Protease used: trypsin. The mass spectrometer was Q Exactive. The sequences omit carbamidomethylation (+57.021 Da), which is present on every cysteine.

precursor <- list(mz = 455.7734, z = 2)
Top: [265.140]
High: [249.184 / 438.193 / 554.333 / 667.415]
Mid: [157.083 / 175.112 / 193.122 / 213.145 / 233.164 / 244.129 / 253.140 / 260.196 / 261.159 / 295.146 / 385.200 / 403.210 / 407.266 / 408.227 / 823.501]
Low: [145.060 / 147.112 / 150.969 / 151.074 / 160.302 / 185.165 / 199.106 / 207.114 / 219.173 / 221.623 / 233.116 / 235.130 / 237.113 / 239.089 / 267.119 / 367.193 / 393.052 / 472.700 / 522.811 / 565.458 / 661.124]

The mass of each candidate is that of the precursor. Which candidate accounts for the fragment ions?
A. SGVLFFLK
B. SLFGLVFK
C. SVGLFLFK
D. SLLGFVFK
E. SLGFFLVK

Option A, SGVLFFLK.

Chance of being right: 0.99
Fragment matches: 667.415 y5 | 554.333 y4 | 823.501 y7 | 407.266 y3 | 260.196 y2 | 244.129 b3 | 408.227 int. LFF | 145.060 b2 | 147.112 y1